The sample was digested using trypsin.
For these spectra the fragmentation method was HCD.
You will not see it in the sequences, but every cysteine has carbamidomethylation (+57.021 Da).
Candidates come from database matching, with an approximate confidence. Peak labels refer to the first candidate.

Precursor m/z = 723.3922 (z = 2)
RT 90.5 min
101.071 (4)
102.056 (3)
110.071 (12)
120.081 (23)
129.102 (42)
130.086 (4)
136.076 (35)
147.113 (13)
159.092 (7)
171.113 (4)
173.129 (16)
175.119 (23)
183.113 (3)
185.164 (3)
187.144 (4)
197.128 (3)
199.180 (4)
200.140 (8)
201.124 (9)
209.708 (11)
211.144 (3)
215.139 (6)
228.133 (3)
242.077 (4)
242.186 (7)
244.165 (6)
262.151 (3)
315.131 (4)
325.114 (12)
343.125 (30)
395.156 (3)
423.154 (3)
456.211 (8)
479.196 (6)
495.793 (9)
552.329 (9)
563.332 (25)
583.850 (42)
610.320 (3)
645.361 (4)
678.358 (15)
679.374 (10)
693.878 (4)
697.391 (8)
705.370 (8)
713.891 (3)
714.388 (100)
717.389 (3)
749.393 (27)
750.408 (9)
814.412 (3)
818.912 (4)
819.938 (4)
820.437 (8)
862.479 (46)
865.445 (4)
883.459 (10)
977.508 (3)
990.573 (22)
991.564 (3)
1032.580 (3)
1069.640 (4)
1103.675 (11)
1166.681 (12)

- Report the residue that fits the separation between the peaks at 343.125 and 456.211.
  Delta = 113.086; match: leucine or isoleucine (L/I) (residue mass 113.084).

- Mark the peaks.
  - y1 +R, 175.119
- y5, 563.332
- y6 +D, 678.358
- y7 +A, 749.393
- y8 +L, 862.479
- y9 +K, 990.573
- y9++, 495.793
- y10 +L, 1103.675
- y10++, 552.329
- y12++ +GE, 645.361
- b3 +[+42.0106]-NGE, 343.125
- b4 +L, 456.211
- b6 +KL, 697.391
- b8 +AD, 883.459
- b3-H2O, 325.114
- b6-H2O, 679.374
- b7-H2O, 750.408
- b8-H2O, 865.445
- a3, 315.131
- p-H2O++, 714.388
- internal-GL, 171.113
- internal-LK, 242.186
- imm(E), 102.056
- imm(F), 120.081

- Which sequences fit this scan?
  [+42.0106]-NGELKLADFGLAR (99%)